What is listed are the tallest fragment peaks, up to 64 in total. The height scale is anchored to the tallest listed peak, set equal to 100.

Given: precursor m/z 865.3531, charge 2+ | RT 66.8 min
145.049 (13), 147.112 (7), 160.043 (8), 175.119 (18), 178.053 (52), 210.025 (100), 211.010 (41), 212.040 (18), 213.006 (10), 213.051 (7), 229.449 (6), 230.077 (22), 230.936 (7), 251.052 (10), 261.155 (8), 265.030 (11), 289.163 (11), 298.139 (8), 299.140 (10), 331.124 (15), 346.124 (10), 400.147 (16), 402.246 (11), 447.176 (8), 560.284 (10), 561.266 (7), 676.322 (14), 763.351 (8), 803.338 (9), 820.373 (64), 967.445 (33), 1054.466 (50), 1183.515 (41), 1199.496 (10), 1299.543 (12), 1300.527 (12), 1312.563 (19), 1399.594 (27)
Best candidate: NDTSEESFGSC[Carbamidomethyl]NINR
Reliability: 90%
Theoretical neutral mass: 1728.7009 Da
Mass error: -5.4 ppm
Bonds covered: 12 of 14
Observed mass: 1728.692 Da
Order not shown by the fragments: N1-D2, C11-N12
Fragment annotation: 175.119 [y1], 213.051 [b2-NH3], 230.077 [b2], 289.163 [y2], 331.124 [b3], 346.124 [internal-SEE], 400.147 [b4-H2O], 402.246 [y3], 676.322 [y5], 763.351 [y6], 803.338 [y7-NH3], 820.373 [y7], 967.445 [y8], 1054.466 [y9], 1183.515 [y10], 1312.563 [y11], 1399.594 [y12]

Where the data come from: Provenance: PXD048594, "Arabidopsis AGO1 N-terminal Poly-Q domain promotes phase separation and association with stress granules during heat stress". In terms of species, the sample is from Arabidopsis thaliana. GFP-trap magnetic IP from ground seedlings, on-bead trypsin digestion, nanoLC-MS/MS on Q Exactive Plus with EASY-nanoLC 1000; Mascot and Proline spectral counts. Experimental condition: material: seedlings, GFP immunoprecipitate. The digestion used trypsin. Mass spectrometer: Q Exactive Plus.